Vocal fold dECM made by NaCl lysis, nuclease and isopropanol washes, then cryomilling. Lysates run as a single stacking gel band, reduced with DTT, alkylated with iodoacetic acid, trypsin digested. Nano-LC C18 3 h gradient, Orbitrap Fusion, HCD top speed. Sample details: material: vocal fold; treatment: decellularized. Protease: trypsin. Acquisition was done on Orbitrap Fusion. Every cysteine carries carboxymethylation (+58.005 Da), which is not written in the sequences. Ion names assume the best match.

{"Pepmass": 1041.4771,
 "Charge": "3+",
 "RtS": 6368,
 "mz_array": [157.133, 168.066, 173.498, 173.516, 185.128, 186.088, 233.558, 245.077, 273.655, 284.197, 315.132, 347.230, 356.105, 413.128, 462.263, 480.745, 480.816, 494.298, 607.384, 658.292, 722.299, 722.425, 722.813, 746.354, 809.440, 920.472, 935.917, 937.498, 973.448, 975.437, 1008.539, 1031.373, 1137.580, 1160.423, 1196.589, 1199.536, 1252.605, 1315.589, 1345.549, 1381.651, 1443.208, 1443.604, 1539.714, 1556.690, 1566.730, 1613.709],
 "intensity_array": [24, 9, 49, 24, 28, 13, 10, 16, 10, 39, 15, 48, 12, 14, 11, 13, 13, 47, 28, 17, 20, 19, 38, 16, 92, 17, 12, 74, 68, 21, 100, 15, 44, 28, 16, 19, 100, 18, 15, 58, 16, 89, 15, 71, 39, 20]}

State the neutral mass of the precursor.
Applying (m/z − 1.00728) × 3 yields 3121.409 Da.

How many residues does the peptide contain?
A total of 27 residues.

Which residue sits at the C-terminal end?
Lysine [K].

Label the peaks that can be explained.
1008.539 (y9), 1252.605 (y11), 809.440 (y7), 1443.604 (b12), 937.498 (y8), 1556.690 (b13), 973.448 (b8), 1381.651 (y12), 347.230 (y3), 494.298 (y4), 1137.580 (y10), 284.197 (b3), 1566.730 (y14), 185.128 (b2), 607.384 (y5), 157.133 (a2), 1613.709 (b14), 722.299 (b12²⁺), 1199.536 (b10), 920.472 (y8-NH3), 245.077 (ED internal), 746.354 (y13-H2O²⁺), 315.132 (GQE internal), 186.088 (GQ internal), 935.917 (b16²⁺)

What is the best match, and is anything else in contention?
ALVLDCHYPEDEIGQEDEAQSDIFSIK
Posterior probability: 0.99

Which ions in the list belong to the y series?
y3, y4, y5, y7, y8, y9, y10, y11, y12 and y14.